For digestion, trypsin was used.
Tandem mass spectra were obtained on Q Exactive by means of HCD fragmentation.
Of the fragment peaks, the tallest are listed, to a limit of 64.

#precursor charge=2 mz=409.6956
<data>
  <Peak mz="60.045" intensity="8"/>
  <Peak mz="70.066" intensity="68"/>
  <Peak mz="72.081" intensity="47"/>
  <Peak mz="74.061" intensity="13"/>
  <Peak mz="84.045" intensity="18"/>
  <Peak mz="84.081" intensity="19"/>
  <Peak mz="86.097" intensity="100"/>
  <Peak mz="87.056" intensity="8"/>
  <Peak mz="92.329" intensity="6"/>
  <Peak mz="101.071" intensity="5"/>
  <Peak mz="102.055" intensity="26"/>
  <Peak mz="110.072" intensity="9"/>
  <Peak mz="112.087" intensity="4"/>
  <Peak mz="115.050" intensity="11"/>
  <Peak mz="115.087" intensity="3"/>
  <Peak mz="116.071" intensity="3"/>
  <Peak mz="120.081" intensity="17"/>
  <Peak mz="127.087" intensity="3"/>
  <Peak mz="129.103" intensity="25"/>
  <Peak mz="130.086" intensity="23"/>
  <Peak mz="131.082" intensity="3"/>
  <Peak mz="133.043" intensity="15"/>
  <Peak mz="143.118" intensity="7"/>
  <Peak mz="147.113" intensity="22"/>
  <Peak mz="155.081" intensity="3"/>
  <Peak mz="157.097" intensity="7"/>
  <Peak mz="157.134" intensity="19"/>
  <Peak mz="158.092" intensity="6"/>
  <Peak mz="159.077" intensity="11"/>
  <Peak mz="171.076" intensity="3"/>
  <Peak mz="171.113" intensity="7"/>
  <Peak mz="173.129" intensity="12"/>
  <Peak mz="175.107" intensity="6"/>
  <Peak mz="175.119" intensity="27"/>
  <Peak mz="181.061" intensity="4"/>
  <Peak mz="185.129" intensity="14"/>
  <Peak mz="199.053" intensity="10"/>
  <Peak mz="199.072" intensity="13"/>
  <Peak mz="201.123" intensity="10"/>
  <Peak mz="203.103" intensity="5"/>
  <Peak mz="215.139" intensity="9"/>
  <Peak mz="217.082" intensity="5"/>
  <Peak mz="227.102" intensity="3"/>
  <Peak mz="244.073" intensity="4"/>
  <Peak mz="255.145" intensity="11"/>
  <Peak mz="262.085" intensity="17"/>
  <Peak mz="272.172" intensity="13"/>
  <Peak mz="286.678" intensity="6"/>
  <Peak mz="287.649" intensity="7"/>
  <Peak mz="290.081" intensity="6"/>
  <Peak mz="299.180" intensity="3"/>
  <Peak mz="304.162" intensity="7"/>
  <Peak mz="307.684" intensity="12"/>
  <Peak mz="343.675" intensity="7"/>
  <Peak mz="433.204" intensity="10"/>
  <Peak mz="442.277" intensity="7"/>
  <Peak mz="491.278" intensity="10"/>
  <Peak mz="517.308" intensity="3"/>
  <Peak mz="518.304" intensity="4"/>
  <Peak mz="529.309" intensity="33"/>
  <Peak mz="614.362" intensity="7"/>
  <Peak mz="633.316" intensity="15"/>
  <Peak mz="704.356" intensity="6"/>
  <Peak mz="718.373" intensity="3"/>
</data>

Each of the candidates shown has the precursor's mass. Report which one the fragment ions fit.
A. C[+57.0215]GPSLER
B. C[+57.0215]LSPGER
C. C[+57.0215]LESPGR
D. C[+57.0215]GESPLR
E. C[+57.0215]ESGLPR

The peptide is C[+57.0215]ESGLPR (E).

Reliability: very likely, 95%
Explained peaks: 86.097 = Imm-L/I, 70.066 = Imm-P, 529.309 = y5, 175.119 = y1, 102.055 = Imm-E, 84.045 = Imm-E-18, 262.085 = a2, 133.043 = a1, 272.172 = y2, 255.145 = y2-17, 60.045 = Imm-S, 442.277 = y4, 290.081 = b2, 158.092 = y1-17, 112.087 = Imm-R-17